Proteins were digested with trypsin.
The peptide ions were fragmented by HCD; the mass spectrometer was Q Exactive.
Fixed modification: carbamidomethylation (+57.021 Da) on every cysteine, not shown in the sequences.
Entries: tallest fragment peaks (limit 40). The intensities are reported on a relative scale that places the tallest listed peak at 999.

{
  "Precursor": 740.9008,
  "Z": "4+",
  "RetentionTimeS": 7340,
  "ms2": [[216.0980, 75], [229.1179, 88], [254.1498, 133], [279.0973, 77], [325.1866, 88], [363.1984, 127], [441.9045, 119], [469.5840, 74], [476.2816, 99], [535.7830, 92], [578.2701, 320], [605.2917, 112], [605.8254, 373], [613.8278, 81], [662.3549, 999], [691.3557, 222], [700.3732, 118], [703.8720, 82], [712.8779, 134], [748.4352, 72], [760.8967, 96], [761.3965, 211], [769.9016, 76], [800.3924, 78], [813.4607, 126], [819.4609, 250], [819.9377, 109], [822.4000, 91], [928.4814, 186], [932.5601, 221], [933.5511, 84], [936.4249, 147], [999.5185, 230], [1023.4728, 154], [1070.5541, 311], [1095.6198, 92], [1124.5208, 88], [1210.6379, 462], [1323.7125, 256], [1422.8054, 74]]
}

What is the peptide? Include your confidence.
SPLISHLALYDIVNTPGVAADLSHISTR
Certainty: confident

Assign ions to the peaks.
internal-NT = 216.0980, internal-DI = 229.1179, internal-PGV = 254.1498, internal-YD = 279.0973, internal-PGVA = 325.1866, y3 = 363.1984, y13+++ = 441.9045, y4 = 476.2816, y10++ = 535.7830, b11++ = 605.8254, y12++ = 613.8278, y13++ = 662.3549, y6 = 700.3732, y14-H2O++ = 703.8720, y14++ = 712.8779, b7 = 748.4352, y15-H2O++ = 760.8967, y15++ = 769.9016, y7 = 813.4607, y8 = 928.4814, b9 = 932.5601, y9 = 999.5185, y10 = 1070.5541, b10 = 1095.6198, b11 = 1210.6379, b13 = 1422.8054